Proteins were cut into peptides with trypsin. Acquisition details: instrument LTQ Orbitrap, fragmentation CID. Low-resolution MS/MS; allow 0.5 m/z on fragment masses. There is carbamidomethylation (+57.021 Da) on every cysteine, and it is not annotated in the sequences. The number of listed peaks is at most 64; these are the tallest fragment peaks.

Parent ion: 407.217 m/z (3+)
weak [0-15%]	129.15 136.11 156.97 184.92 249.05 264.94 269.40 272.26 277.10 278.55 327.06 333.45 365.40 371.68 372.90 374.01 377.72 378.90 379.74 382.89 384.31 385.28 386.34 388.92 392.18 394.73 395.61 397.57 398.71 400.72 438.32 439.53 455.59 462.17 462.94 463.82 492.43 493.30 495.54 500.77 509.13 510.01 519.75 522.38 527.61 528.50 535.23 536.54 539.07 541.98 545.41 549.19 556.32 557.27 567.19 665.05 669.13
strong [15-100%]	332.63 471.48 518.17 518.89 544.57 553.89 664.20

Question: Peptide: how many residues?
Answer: Number of residues: 10.

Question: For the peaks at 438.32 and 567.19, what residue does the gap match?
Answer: The difference is 128.87, which corresponds to glutamate (E), residue mass 129.04.

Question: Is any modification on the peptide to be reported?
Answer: No, none to report.

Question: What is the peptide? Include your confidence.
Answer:
* LAKNEPEQYK - 0.99

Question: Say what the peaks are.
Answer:
136.11 → immonium Y
278.55 → b(5)²⁺
332.63 → y(5)²⁺
392.18 → b(7)²⁺
438.32 → y(3)
518.17 → y(8)²⁺
553.89 → y(9)²⁺
556.32 → b(5)
557.27 → b(5) isotope
567.19 → y(4)
664.20 → y(5)
665.05 → y(5) isotope